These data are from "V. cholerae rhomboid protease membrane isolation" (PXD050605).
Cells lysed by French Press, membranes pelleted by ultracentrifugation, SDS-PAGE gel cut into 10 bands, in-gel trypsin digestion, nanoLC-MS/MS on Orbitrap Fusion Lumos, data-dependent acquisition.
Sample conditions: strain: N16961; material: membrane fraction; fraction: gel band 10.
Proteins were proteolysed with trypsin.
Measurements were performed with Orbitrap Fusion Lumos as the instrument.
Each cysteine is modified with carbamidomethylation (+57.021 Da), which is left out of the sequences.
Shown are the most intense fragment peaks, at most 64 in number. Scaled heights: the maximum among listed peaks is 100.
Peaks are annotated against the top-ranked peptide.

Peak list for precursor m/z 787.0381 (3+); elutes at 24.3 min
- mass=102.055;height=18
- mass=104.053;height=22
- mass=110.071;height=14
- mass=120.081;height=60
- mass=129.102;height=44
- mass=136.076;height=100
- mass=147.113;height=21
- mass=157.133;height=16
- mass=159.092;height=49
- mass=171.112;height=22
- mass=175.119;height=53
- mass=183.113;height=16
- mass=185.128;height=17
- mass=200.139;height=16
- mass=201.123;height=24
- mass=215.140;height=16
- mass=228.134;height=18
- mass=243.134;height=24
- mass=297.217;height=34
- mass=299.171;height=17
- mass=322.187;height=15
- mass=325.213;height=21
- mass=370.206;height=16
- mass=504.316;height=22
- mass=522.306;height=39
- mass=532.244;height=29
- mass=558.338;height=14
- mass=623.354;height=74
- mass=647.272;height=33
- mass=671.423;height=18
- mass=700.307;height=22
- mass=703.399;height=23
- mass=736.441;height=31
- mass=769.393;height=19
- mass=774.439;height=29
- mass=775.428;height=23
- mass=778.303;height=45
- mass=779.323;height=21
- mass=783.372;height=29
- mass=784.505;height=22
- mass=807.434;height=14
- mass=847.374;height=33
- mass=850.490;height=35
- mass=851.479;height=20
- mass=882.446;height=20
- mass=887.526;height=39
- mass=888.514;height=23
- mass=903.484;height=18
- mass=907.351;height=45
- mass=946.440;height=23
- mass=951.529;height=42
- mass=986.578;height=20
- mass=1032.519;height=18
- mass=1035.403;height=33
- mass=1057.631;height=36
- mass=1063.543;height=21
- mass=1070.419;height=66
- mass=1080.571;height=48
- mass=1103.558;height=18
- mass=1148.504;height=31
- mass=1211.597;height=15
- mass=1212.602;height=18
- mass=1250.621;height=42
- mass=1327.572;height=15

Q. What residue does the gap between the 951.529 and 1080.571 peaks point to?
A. The difference is 129.042, which corresponds to glutamate (E), residue mass 129.043.

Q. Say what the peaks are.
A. 175.119 (y1) | 322.187 (y2) | 522.306 (y4) | 623.354 (y5) | 736.441 (y6) | 850.490 (y7) | 951.529 (y8) | 1080.571 (y9) | 1211.597 (y10) | 647.272 (b5) | 1035.403 (b8) | 1148.504 (b9) | 1063.543 (y9-NH3) | 102.055 (immonium E) | 104.053 (immonium M) | 120.081 (immonium F) | 159.092 (immonium W) | 1212.602 (y10 iso1)

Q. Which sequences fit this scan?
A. MKEEEWSDIMETNLTSIFR
Certainty: very strong
Other contenders: none found
Probable second peptide in the scan: DENGVAVIAGLIDASK, 2+, precursor 786.42. Ions: 147.113 (y1) | 703.399 (y7) | 774.439 (y8) | 887.526 (y9) | 1057.631 (y11)